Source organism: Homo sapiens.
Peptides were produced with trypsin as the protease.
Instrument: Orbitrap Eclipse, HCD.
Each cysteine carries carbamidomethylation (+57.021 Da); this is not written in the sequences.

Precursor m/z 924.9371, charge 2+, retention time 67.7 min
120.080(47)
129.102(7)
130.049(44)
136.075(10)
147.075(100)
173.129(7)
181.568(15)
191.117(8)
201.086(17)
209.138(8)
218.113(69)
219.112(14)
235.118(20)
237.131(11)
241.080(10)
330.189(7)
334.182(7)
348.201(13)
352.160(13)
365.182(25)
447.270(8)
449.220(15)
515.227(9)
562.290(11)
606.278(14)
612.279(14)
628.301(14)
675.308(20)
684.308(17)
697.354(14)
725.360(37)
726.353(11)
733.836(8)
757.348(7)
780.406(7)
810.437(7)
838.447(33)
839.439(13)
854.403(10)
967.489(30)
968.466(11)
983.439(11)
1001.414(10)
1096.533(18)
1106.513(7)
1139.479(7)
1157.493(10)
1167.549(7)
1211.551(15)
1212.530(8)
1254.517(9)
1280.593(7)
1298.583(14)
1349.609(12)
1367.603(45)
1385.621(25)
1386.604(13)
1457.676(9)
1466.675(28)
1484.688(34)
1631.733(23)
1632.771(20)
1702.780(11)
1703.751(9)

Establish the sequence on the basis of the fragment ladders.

Precursor m/z = 924.9371, charge = 2+, neutral mass = 1847.860 Da.

y series read C-terminus first; origin at water plus a proton (19.018):
y1 147.075: +128.057 = Q
y2 218.113: +71.038 = A
y3 365.182: +147.069 = F
From the final y ion to the whole peptide (MH+): 1483.68 = an unread stretch

b series (read from the N-terminus; start 1.007, a proton):
b? 348.201: +347.194 = an unread stretch
b? 447.270: +99.069 = V
b? 562.290: +115.020 = D
b? 725.360: +163.070 = Y
b? 838.447: +113.087 = L/I
b? 967.489: +129.042 = E
b? 1096.533: +129.044 = E
b? 1211.551: +115.018 = D
b? 1298.583: +87.032 = S
b? 1385.621: +87.038 = S
b? 1484.688: +99.067 = V
b? 1702.780: +218.092 = a gap that may be A + F, or A + M(+15.99), or M + S (this step gives no order)
From the final b ion to the full peptide (MH+, water subtracted): 128.08 = Q

Putting the steps together: <gap 347.194>VDYLEEDSSVFAQ. This is not a full sequence. L stands for leucine or isoleucine, which have the same mass.

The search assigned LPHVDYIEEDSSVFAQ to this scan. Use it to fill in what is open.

LPH accounts for the 347.194 gap (calc. 347.196).
Total: 1847.858 Da calculated, 1847.860 Da from the precursor.

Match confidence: high
Peak annotations:
- 147.08: y(1)
- 218.11: y(2)
- 120.08: immonium F
- 1367.60: b(12)-H2O
- 130.05: y(1)-NH3
- 725.36: b(6)
- 1484.69: b(13)
- 838.45: b(7)
- 967.49: b(8)
- 1466.68: b(13)-H2O
- 365.18: y(3)
- 1385.62: b(12)
- 1631.73: b(14)
- 235.12: PH internal
- 1096.53: b(9)
- 684.31: b(12)-H2O²⁺
- 201.09: y(2)-NH3
- 1211.55: b(10)
- 1298.58: b(11)
- 606.28: b(10)²⁺
- 612.28: PHVDY internal
- 219.11: FA internal
- 352.16: HVD internal
- 348.20: b(3)
- 237.13: HV internal
- 1702.78: b(15)
- 562.29: b(5)
- 136.08: immonium Y
- 209.14: HV-CO internal
- 447.27: b(4)
- 733.84: b(13)-H2O²⁺
- 191.12: FA-CO internal
- 330.19: b(3)-H2O
- 1280.59: b(11)-H2O
- 1106.51: y(10)-H2O